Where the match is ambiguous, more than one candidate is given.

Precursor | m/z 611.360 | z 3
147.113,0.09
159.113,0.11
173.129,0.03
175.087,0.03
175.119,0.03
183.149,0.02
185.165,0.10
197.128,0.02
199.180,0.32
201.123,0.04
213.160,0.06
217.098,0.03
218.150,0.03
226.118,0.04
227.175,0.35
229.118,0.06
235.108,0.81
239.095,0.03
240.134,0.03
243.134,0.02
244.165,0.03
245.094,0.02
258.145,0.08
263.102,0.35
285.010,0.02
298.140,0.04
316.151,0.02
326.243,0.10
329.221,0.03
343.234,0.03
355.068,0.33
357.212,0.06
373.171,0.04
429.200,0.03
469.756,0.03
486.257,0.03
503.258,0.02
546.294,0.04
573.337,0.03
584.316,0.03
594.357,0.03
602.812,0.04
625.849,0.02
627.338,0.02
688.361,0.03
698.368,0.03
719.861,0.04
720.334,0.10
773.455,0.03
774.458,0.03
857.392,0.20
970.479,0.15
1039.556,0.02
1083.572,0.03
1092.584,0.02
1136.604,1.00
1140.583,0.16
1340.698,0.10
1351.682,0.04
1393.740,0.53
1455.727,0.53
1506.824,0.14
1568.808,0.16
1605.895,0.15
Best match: LLVISGIPTHLDEAVVR
Certainty: very strong
Also possible: n/a
PTMs: none
Formula: C83H142N22O24
Calculated mass: 1831.0567 Da
Intensity explained: 41%
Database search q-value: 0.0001
Species: Mus musculus
What each peak is: 175.119 -> y1 +R, 573.337 -> y5, 688.361 -> y6 +D, 469.756 -> y8++ +HL, 1039.556 -> y9 +T, 1136.604 -> y10 +P, 1393.740 -> y13 +SGI, 1506.824 -> y14 +I, 1605.895 -> y15 +V, 227.175 -> b2 +LL, 326.243 -> b3 +V, 199.180 -> a2, 240.134 -> internal ISG-H2O, 258.145 -> internal ISG, 357.212 -> internal VISG, 429.200 -> internal LDEA

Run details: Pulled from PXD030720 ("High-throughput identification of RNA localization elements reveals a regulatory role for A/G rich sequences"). The sample was prepared from Mus musculus. The protease here was trypsin. The data come from Q Exactive HF. Where isotope peaks gave a fragment's charge, it was converted to its singly charged m/z.